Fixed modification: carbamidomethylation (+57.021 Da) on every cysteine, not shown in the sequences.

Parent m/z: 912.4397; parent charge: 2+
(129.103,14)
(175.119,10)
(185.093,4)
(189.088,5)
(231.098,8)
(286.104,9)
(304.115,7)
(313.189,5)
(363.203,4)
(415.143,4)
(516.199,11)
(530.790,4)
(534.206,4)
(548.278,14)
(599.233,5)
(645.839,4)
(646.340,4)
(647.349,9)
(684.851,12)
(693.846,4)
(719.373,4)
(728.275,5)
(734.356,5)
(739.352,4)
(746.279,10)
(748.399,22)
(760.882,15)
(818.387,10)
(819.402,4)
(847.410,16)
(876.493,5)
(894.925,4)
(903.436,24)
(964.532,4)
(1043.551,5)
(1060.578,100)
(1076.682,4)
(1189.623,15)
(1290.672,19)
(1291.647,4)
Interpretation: TSDTETEPSKTVSTANR 0.99
Molecular formula: C72H122N22O33
Calculated monoisotopic mass: 1822.8545 Da
Explained intensity: 75%
Protein match: Proliferation marker protein Ki-67 (MKI67, P46013)
Position in protein: 858-874
Taxon: Homo sapiens
Matched peaks: 1060.578 -> y10, 903.436 -> p-H2O 2+, 748.399 -> y7, 1290.672 -> y12, 1189.623 -> y11, 760.882 -> y14 2+, 548.278 -> y5, 516.199 -> b5-H2O, 175.119 -> y1, 746.279 -> b7-H2O, 647.349 -> y6, 286.104 -> b3-H2O, 231.098 -> internal TE, 304.115 -> b3, 313.189 -> internal PSK, 876.493 -> y8, 1043.551 -> y10-NH3, 189.088 -> b2, 646.340 -> y12 2+ iso1, 530.790 -> y10 2+, 185.093 -> internal PS, 534.206 -> b5, 645.839 -> y12 2+

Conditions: Sample species: Homo sapiens. Recorded for this sample: material: cell line; strain: IOSE397. Proteins were digested with trypsin. Ion dissociation was performed by HCD.